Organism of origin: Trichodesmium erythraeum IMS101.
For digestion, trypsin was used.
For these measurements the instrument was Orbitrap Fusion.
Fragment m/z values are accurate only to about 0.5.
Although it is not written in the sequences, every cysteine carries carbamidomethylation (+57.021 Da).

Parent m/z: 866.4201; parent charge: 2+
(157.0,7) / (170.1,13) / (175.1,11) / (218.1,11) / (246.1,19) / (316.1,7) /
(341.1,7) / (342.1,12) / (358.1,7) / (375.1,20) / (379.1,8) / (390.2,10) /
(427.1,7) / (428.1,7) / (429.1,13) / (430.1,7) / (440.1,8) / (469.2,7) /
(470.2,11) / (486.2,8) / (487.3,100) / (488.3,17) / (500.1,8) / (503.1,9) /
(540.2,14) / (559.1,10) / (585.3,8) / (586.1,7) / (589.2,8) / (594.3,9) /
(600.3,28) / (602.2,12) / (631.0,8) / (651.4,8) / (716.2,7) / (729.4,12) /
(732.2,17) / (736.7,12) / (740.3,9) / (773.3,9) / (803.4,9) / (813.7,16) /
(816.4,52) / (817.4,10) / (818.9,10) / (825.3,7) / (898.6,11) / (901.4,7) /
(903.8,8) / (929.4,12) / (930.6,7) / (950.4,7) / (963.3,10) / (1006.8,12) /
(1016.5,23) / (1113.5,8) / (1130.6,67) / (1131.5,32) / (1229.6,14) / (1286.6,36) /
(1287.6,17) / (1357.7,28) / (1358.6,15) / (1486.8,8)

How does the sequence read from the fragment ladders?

With m/z 866.4201 and charge 2+, the precursor has a neutral mass of 1730.826 Da.

Reading the y ions from the C-terminus, with water plus a proton (19.018) as the start:
y1 175.1: +156.1 = R
y3 390.2: +215.1 = a gap, perhaps K/Q + S, or N + T
y4 487.3: +97.1 = P
y5 600.3: +113.0 = L/I
y6 729.4: +129.1 = E
y7 816.4: +87.0 = S
y8 929.4: +113.0 = L/I
y9 1016.5: +87.1 = S
y10 1130.6: +114.1 = N
y11 1229.6: +99.0 = V
y12 1286.6: +57.0 = G
y13 1357.7: +71.1 = A
y14 1486.8: +129.1 = E
How far from the last y ion to MH+? 245.0 = a gap, perhaps M + N

b series, N-terminal end first, starting from the mass of a proton (1.007):
b2 246.1: +245.1 = a gap, perhaps M + N
b3 375.1: +129.0 = E
b ion 503.1: +128.0 = a gap, perhaps K/Q, or A + G
b ion 602.2: +99.1 = V
b ion 716.2: +114.0 = N
b ion 803.4: +87.2 = S

Together the steps give [gap 245.1]EAGVNSLSELP[gap 215.1]R, with each open stretch written as its mass. L stands for leucine or isoleucine, which have the same mass.

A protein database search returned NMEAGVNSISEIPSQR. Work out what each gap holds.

The gap of 245.1 is NM, calculated 245.083.
The gap of 215.1 is SQ, calculated 215.091.
Calculated mass 1730.826 Da; observed 1730.826 Da.

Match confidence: 99%
Interpreted peaks:
m/z 157.0: y1-H2O
m/z 175.1: y1
m/z 218.1: a2
m/z 246.1: b2
m/z 358.1: b3-NH3
m/z 375.1: b3
m/z 390.2: y3
m/z 428.1: b4-H2O
m/z 429.1: b4-NH3
m/z 469.2: y4-H2O
m/z 470.2: y4-NH3
m/z 486.2: b5-NH3
m/z 487.3: y4
m/z 488.3: y4 13C
m/z 503.1: b5
m/z 585.3: b6-NH3
m/z 600.3: y5
m/z 602.2: b6
m/z 716.2: b7
m/z 729.4: y6
m/z 803.4: b8
m/z 816.4: y7
m/z 817.4: y7 13C
m/z 929.4: y8
m/z 930.6: y8 13C
m/z 1016.5: y9
m/z 1113.5: y10-NH3
m/z 1130.6: y10
m/z 1131.5: y10 13C
m/z 1229.6: y11
m/z 1286.6: y12
m/z 1287.6: y12 13C
m/z 1357.7: y13
m/z 1358.6: y13 13C
m/z 1486.8: y14